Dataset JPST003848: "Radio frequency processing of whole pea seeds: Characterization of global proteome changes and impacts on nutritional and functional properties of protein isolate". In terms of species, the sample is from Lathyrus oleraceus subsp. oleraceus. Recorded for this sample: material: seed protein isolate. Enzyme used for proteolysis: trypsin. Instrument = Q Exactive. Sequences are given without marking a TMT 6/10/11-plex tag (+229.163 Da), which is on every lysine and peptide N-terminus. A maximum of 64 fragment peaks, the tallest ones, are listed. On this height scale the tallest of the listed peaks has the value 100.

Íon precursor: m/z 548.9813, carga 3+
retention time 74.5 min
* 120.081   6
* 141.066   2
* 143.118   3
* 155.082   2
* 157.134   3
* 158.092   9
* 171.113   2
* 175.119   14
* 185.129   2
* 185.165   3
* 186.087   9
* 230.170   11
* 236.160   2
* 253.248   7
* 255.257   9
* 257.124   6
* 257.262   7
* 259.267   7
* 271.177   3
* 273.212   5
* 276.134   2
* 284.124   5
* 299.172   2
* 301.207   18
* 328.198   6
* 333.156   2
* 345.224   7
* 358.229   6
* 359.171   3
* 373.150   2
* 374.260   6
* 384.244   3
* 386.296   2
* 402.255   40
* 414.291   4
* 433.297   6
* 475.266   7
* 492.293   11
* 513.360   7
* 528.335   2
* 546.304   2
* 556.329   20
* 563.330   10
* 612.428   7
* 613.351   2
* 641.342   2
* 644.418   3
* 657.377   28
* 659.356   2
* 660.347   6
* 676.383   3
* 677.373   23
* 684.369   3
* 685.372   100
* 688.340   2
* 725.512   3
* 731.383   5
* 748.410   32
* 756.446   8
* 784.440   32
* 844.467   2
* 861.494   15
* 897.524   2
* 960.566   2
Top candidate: ATPGEVLANAFGLR (0.99)
Modifications: only the fixed ones; Formula: C71[13C]4H122N19[15N]O21; Monoisotopic mass: 1643.9198 Da; Precursor mass error: +1.4 ppm; Intensity explained: 84%; Cleavages seen: 11 of 13; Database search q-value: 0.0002; Observed mass: 1643.922 Da
Peak identities: 175.119 -> y1 +R, 345.224 -> y3 +GL, 492.293 -> y4 +F, 563.330 -> y5 +A, 677.373 -> y6 +N, 748.410 -> y7 +A, 861.494 -> y8 +L, 960.566 -> y9 +V, 301.207 -> b1 +A, 402.255 -> b2 +T, 556.329 -> b4 +PG, 685.372 -> b5 +E, 784.440 -> b6 +V, 897.524 -> b7 +L, 158.092 -> y1-NH3, 271.177 -> y2-NH3, 328.198 -> y3-NH3, 475.266 -> y4-NH3, 546.304 -> y5-NH3, 660.347 -> y6-NH3, 731.383 -> y7-NH3, 844.467 -> y8-NH3, 384.244 -> b2-H2O, 273.212 -> a1, 374.260 -> a2, 528.335 -> a4, 657.377 -> a5, 756.446 -> a6, 143.118 -> int(GL-CO), 155.082 -> int(PG), 157.134 -> int(LA-CO), 171.113 -> int(GL), 185.129 -> int(LA), 186.087 -> int(AN), 257.124 -> int(ANA), 276.134 -> int(AFG), 284.124 -> int(PGE), 299.172 -> int(LAN), 333.156 -> int(NAF), 120.081 -> Imm-F, 230.170 -> cleaved tag